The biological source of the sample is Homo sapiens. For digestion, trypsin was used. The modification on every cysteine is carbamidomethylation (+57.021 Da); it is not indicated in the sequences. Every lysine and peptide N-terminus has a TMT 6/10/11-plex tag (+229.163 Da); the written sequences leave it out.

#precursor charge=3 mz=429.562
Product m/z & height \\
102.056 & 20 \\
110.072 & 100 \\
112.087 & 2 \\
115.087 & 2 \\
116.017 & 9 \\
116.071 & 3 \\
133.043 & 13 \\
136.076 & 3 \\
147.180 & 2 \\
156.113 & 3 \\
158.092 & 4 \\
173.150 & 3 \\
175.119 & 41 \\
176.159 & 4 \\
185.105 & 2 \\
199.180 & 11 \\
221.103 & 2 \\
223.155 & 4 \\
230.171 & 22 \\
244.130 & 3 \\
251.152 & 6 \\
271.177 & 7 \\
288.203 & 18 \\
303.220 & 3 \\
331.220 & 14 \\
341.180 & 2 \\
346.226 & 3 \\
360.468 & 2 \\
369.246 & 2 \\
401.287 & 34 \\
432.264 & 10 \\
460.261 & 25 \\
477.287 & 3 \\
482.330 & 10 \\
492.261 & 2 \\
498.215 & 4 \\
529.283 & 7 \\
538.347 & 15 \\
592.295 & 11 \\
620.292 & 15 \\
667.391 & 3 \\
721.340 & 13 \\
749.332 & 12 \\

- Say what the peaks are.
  {"immonium E": 102.06, "immonium H": 110.07, "immonium R-NH3": 112.09, "immonium C(cam)": 133.04, "y1-NH3": 158.09, "y1": 175.12, "int. HL-CO": 223.16, "cleaved tag": 230.17, "int. HL": 251.15, "y2-NH3": 271.18, "y2": 288.20, "a1": 303.22, "b1": 331.22, "y3": 401.29, "a2": 432.26, "b2": 460.26, "y4": 538.35, "a3": 592.30, "b3": 620.29, "y5": 667.39, "a4": 721.34, "b4": 749.33}

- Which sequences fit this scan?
  1. TECEHLIR (confident)

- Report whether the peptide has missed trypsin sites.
  Zero.

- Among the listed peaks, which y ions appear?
  y1, y2, y3, y4 and y5.

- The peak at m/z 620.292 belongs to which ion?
  You are looking at b3 at m/z 620.292, which corresponds to the first 3 residues (TEC), charge 1+.

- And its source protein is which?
  Serine/threonine-protein kinase SIK3 (SIK3, Q9Y2K2), residues 288 to 295.